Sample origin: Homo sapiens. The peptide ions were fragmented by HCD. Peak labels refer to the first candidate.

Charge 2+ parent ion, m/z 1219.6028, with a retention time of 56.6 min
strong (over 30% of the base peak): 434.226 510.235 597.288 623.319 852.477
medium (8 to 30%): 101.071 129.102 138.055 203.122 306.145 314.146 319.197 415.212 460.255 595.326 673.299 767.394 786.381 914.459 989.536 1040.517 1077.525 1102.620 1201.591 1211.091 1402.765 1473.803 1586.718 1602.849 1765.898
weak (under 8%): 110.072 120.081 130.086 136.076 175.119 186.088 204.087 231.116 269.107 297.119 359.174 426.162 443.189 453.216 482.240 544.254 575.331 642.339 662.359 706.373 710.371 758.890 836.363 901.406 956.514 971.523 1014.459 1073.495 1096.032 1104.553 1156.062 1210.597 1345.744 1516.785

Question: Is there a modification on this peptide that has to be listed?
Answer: No, none.

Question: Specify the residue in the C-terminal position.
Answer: Lysine, symbol K.

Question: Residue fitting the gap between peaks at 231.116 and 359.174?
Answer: The interval measures 128.058 and matches glutamine (Q), residue mass 128.059.

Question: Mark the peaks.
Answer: [(101.071, "imm Q"), (110.072, "imm H"), (129.102, "y1-18"), (130.086, "y1-17"), (136.076, "imm Y"), (186.088, "int(QG)"), (203.122, "a2"), (231.116, "b2"), (269.107, "int(HM)"), (314.146, "int(QGQ)"), (359.174, "b3"), (415.212, "y3"), (443.189, "int(QGQE)"), (544.254, "b5"), (575.331, "int(PLNLH)"), (642.339, "y5"), (673.299, "b6"), (706.373, "int(PLNLHM)"), (836.363, "b7"), (852.477, "y7"), (989.536, "y8"), (1040.517, "y19^2+"), (1096.032, "y20-17^2+"), (1102.620, "y9"), (1104.553, "y20^2+"), (1210.597, "parent-18^2+"), (1211.091, "parent-17^2+"), (1345.744, "y12"), (1402.765, "y13"), (1473.803, "y14"), (1586.718, "b15"), (1602.849, "y15"), (1765.898, "y16")]

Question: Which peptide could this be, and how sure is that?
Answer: {"MVQGQEYEAGGSVIHPLNLHMK": "99%"}

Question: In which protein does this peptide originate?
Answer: Prenylcysteine oxidase 1 (PCYOX1, Q9UHG3), residues 79 to 100.

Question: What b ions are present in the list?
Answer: b2, b3, b5, b6, b7 and b15.

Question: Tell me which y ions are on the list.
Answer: y3, y5, y7, y8, y9, y12, y13, y14, y15, y16, y19 and y20.

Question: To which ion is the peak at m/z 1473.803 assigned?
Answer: That peak, m/z 1473.803, is y14: the last 14 residues (AGGSVIHPLNLHMK), charge 1+.